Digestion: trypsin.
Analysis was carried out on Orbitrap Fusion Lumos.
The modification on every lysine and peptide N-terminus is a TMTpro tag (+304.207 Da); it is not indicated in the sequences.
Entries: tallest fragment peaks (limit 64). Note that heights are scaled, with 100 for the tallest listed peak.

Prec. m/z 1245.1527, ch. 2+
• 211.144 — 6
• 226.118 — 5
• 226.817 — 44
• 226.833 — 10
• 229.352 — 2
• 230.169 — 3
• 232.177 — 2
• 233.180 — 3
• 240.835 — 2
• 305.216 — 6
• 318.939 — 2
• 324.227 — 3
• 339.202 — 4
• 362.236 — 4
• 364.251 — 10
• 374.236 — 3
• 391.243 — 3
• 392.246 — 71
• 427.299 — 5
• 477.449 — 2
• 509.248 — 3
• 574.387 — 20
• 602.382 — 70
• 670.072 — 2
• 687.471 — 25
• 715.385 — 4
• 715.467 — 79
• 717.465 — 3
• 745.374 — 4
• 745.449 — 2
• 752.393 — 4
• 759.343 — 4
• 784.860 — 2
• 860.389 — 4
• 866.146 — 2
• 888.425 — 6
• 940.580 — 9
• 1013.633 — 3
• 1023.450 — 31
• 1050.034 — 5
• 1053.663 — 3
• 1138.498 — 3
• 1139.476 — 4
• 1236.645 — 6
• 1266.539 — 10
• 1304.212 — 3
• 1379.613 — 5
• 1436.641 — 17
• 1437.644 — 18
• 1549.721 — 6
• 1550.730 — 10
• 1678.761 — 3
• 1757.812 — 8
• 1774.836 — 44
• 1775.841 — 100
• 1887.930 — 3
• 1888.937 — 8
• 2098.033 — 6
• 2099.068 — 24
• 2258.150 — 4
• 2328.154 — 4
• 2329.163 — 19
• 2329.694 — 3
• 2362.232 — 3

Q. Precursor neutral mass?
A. That works out to 2488.291 Da: (m/z − 1.00728) × 2.

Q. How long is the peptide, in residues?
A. 20 residues.

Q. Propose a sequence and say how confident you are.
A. SPLLPQLGLGADYTYSNGYR (prob. 99%)

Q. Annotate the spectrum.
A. internal PL = 211.14, internal PQ = 226.12, intact tag = 305.22, internal PLL = 324.23, internal LPQ = 339.20, a1 = 364.25, b1 = 392.25, y4 = 509.25, a3 = 574.39, b3 = 602.38, a4 = 687.47, b4 = 715.47, y6 = 759.34, y7 = 860.39, b6 = 940.58, y8 = 1023.45, b7 = 1053.66, p-NH3++ = 1236.65, y11 = 1266.54, y12 = 1379.61, y13 = 1436.64, y13 isotope = 1437.64, y14 = 1549.72, y14 isotope = 1550.73, y16-NH3 = 1757.81, y16 = 1774.84, y17 = 1887.93

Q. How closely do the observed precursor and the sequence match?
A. The theoretical value, m/z 1245.1534, yields a relative error of -0.6 ppm.

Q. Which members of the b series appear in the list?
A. b1, b3, b4, b6 and b7.

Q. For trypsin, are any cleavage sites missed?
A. Zero missed sites.

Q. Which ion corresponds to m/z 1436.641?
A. Assignment for m/z 1436.641: y13, i.e. the last 13 residues (GLGADYTYSNGYR), charge 1+.